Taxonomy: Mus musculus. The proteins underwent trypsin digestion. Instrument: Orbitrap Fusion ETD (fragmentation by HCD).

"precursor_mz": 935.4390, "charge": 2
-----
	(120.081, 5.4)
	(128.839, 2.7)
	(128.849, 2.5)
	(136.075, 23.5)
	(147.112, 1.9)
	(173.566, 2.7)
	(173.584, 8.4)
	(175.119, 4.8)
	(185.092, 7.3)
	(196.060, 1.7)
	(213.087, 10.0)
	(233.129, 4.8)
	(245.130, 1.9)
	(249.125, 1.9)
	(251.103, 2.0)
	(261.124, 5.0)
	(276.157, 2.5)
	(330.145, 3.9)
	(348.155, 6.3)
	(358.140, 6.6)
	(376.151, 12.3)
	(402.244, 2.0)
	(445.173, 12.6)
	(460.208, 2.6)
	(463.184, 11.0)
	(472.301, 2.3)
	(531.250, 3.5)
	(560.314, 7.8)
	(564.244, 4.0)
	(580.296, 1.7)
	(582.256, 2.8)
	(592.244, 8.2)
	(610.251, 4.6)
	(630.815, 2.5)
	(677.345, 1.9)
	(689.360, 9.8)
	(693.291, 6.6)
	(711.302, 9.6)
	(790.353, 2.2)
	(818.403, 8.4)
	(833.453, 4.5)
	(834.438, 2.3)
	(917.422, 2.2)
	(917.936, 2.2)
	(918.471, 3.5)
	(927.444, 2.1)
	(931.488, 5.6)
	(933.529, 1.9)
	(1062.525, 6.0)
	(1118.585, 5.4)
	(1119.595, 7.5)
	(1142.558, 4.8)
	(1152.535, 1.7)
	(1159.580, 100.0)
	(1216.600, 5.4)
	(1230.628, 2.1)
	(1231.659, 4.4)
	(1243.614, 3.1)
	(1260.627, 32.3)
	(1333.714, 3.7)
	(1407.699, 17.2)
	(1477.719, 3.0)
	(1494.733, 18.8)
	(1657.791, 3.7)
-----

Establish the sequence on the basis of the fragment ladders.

Precursor: m/z 935.4390; charge: 2+; neutral mass: 1868.863 Da.

Series: y; read from: C-terminus; start: water plus a proton (19.018):
y1 175.119: +156.101 = R
y3 402.244: +227.125 = a gap that fits A + R, or L/I + N, or Q + V (order open)
y5 560.314: +158.070 = a gap that fits A + S, or G + T (order open)
y6 689.360: +129.046 = E
y7 818.403: +129.043 = E
y8 931.488: +113.085 = L/I
y9 1062.525: +131.037 = M
y10 1159.580: +97.055 = P
y11 1260.627: +101.047 = T
y12 1407.699: +147.072 = F
y13 1494.733: +87.034 = S
y14 1657.791: +163.058 = Y
Last y ion to whole peptide (MH+): 212.08 = a gap that fits D + P (order open)

From the N-terminus, the b series, with one proton (1.007) as its origin:
b2 213.087: +212.080 = a gap that fits D + P (order open)
b3 376.151: +163.064 = Y
b4 463.184: +87.033 = S
b5 610.251: +147.067 = F
b6 711.302: +101.051 = T

From these steps alone: (212.080 Da)YSFTPMLEE(158.070 Da)(227.125 Da)R. L = Leu or Ile.

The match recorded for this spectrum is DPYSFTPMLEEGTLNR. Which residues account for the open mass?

DP accounts for the 212.080 gap (calc. 212.080).
GT accounts for the 158.070 gap (calc. 158.069).
LN accounts for the 227.125 gap (calc. 227.127).
The peptide's calculated mass is 1868.861 Da.

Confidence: 99%
Peaks accounted for:
m/z 175.119: y1
m/z 402.244: y3
m/z 560.314: y5
m/z 689.360: y6
m/z 818.403: y7
m/z 931.488: y8
m/z 1062.525: y9
m/z 1159.580: y10
m/z 580.296: y10++
m/z 1260.627: y11
m/z 630.815: y11++
m/z 1407.699: y12
m/z 1494.733: y13
m/z 1657.791: y14
m/z 213.087: b2
m/z 376.151: b3
m/z 463.184: b4
m/z 610.251: b5
m/z 711.302: b6
m/z 1142.558: y10-NH3
m/z 1243.614: y11-NH3
m/z 1477.719: y13-NH3
m/z 358.140: b3-H2O
m/z 445.173: b4-H2O
m/z 592.244: b5-H2O
m/z 693.291: b6-H2O
m/z 790.353: b7-H2O
m/z 185.092: a2
m/z 348.155: a3
m/z 582.256: a5
m/z 233.129: internal PY-CO
m/z 245.130: internal ML
m/z 249.125: internal FT
m/z 251.103: internal YS
m/z 261.124: internal PY
m/z 120.081: F immonium
m/z 136.075: Y immonium